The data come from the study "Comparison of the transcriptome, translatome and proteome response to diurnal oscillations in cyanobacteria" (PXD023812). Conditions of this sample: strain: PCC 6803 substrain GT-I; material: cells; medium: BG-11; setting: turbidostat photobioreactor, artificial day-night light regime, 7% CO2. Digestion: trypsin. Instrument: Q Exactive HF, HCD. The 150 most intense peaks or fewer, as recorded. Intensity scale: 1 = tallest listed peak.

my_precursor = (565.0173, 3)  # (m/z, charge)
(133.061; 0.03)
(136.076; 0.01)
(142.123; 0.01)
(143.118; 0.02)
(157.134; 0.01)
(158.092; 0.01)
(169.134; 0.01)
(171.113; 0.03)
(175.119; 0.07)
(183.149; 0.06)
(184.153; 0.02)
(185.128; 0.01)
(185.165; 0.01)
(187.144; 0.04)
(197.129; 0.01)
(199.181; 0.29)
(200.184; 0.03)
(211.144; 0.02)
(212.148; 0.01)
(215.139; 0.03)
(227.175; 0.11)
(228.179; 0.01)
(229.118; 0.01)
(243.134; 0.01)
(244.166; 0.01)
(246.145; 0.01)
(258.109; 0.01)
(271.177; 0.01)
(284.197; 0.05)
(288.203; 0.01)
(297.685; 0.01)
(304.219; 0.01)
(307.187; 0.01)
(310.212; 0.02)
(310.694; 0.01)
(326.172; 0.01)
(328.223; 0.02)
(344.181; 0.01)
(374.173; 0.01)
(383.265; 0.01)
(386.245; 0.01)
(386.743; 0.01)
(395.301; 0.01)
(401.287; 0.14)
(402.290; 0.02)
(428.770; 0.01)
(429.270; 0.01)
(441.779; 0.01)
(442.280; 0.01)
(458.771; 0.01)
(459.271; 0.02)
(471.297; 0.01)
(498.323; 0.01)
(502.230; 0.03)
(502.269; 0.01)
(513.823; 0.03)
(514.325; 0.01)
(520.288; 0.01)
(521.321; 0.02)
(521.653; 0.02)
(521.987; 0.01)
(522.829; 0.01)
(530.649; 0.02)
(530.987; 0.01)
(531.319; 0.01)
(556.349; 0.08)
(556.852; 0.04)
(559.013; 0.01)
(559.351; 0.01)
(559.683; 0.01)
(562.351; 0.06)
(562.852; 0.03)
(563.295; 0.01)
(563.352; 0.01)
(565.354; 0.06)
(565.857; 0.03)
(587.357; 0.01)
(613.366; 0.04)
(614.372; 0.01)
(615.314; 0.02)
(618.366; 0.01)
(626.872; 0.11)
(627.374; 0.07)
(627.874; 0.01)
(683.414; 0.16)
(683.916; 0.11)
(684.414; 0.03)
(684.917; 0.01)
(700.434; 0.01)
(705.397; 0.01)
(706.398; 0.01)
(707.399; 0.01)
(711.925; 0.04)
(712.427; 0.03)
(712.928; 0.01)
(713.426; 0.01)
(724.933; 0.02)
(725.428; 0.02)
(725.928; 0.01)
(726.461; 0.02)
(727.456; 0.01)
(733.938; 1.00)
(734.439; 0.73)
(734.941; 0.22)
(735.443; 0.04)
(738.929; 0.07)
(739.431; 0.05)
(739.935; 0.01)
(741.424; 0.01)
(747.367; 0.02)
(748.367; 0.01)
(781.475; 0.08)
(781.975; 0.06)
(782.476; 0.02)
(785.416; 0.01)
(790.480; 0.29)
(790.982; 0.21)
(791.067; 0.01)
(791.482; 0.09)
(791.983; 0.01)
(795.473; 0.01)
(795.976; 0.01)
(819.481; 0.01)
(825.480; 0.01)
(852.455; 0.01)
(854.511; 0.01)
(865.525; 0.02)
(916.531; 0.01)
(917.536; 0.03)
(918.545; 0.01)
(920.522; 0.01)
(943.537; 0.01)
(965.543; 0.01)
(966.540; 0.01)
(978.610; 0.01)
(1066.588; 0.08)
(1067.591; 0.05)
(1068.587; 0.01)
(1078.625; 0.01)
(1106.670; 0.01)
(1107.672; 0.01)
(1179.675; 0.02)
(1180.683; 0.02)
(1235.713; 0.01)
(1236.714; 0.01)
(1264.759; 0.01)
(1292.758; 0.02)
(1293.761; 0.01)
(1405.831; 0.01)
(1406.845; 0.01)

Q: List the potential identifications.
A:
- ILTLEQLRLPDILR (99%)

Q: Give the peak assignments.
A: 733.938 = y(12)++; 734.439 = y(12)++ iso1; 199.181 = a(2)+; 790.480 = y(13)++; 734.941 = y(12)++ iso2; 790.982 = y(13)++ iso1; 683.414 = y(11)++; 401.287 = y(3)+; 227.175 = b(2)+; 626.872 = y(10)++; 683.916 = y(11)++ iso1; 791.482 = y(13)++ iso2; 781.475 = y(13)-H2O++; 175.119 = y(1)+; 627.374 = y(10)++ iso1; 781.975 = y(13)-H2O++ iso1; 562.351 = y(9)++; 183.149 = internal-LP-CO; 613.366 = y(5)+; 187.144 = internal-LT-CO; 735.443 = y(12)++ iso3; 215.139 = internal-LT; 200.184 = a(2)+ iso1; 684.414 = y(11)++ iso2; 562.852 = y(9)++ iso1; 724.933 = y(12)-H2O++; 402.290 = y(3)+ iso1; 782.476 = y(13)-H2O++ iso2; 310.212 = b(3)-H2O+; 211.144 = internal-LP; 1292.758 = b(11)+; 328.223 = b(3)+; 184.153 = internal-LP-CO iso1; 865.525 = y(7)-NH3+; 627.874 = y(10)++ iso2; 559.013 = parent-H2O+++; 978.610 = y(8)-NH3+; 271.177 = y(2)-NH3+; 1293.761 = b(11)+ iso1; 441.779 = y(7)++; 197.129 = internal-LT-H2O; 228.179 = b(2)+ iso1; 498.323 = y(8)++; 559.351 = parent-H2O+++ iso1; 1235.713 = y(10)-NH3+; 791.983 = y(13)++ iso3; 243.134 = internal-LE; 559.683 = parent-H2O+++ iso2; 442.280 = y(7)++ iso1; 614.372 = y(5)+ iso1; 563.352 = y(9)++ iso2; 1236.714 = y(10)-NH3+ iso1; 1405.831 = b(12)+; 1264.759 = a(11)+; 158.092 = y(1)-NH3+; 344.181 = internal-TLE; 307.187 = y(5)++; 258.109 = internal-EQ; 288.203 = y(2)+; 1106.670 = y(9)-NH3+; 326.172 = internal-LPD; 1406.845 = b(12)+ iso1; 1107.672 = y(9)-NH3+ iso1; 684.917 = y(11)++ iso3; 229.118 = internal-DI

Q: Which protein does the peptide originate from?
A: Twitching mobility protein (pilT, P74349), residues 179 to 192.

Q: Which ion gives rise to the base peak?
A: For m/z 733.938, the assignment is y(12)++: the last 12 residues (TLEQLRLPDILR), charge 2+.

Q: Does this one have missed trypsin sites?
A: Count: 1. Location: after R8.